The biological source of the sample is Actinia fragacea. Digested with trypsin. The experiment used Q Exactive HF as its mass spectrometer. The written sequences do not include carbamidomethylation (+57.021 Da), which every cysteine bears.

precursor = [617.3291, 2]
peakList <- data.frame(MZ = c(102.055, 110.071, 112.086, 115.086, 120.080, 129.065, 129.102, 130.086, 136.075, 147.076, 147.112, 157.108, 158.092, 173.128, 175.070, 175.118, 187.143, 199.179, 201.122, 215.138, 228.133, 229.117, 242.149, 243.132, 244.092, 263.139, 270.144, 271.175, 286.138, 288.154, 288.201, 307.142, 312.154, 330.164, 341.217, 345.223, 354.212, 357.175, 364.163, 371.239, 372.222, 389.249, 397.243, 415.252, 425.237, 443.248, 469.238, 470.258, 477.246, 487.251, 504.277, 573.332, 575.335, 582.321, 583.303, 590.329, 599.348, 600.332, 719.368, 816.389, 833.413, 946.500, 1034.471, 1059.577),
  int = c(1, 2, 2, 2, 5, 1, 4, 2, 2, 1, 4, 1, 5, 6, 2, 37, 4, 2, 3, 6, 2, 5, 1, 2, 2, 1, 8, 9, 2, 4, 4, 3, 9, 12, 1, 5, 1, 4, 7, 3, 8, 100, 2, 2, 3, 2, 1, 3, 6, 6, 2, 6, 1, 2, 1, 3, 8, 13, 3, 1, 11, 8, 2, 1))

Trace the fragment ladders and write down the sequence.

Since the precursor at m/z 617.3291 has charge 2+, its neutral mass is 1232.644 Da.

y series | from C-terminus | start H2O + H+ (19.018):
y1 147.112: +128.094 = K
y2 307.142: +160.030 = C(+57.02)
y3 364.163: +57.021 = G
y4 477.246: +113.083 = L/I
y5 590.329: +113.083 = L/I
y6 719.368: +129.039 = E
y7 833.413: +114.045 = N
y8 946.500: +113.087 = L/I
y9 1059.577: +113.077 = L/I
From the last y ion to the intact peptide (MH+): 174.07 = tentatively S + S

Start at 1.007 (a proton) and follow the b series from the N-terminus:
b2 175.070: +174.063 = tentatively S + S
b3 288.154: +113.084 = L/I

From these steps alone: [gap 174.063]LLNELLGCK. L stands for leucine or isoleucine, which have the same mass.

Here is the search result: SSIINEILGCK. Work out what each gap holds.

The gap of 174.063 is SS, calculated 174.064.
Its calculated mass is 1232.643 Da, and the precursor gives 1232.644.

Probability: 99%
Peak assignments:
* 147.112 = y1
* 307.142 = y2
* 364.163 = y3
* 477.246 = y4
* 590.329 = y5
* 719.368 = y6
* 833.413 = y7
* 946.500 = y8
* 1059.577 = y9
* 175.070 = b2
* 288.154 = b3
* 129.102 = y1-18
* 130.086 = y1-17
* 816.389 = y7-17
* 270.144 = b3-18
* 147.076 = a2
* 102.055 = imm. E